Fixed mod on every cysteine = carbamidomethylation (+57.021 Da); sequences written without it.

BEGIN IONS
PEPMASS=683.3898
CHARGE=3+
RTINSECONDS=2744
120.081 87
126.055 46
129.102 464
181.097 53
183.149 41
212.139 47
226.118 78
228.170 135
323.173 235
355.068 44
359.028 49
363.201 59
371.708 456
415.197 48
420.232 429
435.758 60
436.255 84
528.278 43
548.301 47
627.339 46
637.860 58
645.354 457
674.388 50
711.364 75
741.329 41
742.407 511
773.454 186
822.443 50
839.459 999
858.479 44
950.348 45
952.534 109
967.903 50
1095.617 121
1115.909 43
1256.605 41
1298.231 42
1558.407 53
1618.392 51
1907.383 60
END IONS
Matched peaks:
548.301 → y5
645.354 → y6 +P
742.407 → y7 +P
371.708 → y7++
839.459 → y8 +P
420.232 → y8++
952.534 → y9 +L
637.860 → y12++ +PPQ
228.170 → b2 +VK
773.454 → b7
435.758 → b8++ +P
1095.617 → b10 +PQ
129.102 → y1-H2O
627.339 → y6-H2O
226.118 → int PQ
323.173 → int PPQ
436.255 → int LPPQ
120.081 → imm(F)
Shortlist:
1. VKPTFSLPPQLPPPVNTSK at M+1 (strong, 90%)
Molecular formula: C96H155N23O26
Calculated monoisotopic mass: 2046.1514 Da
From protein: DNA-directed RNA polymerase, mitochondrial (POLRMT, O00411)
Protein positions: 354-372
Measured neutral mass: 2047.148 Da (M+1 peak)

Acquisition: The sample was prepared from Homo sapiens. Proteolytic enzyme: trypsin. Precursors were fragmented using HCD.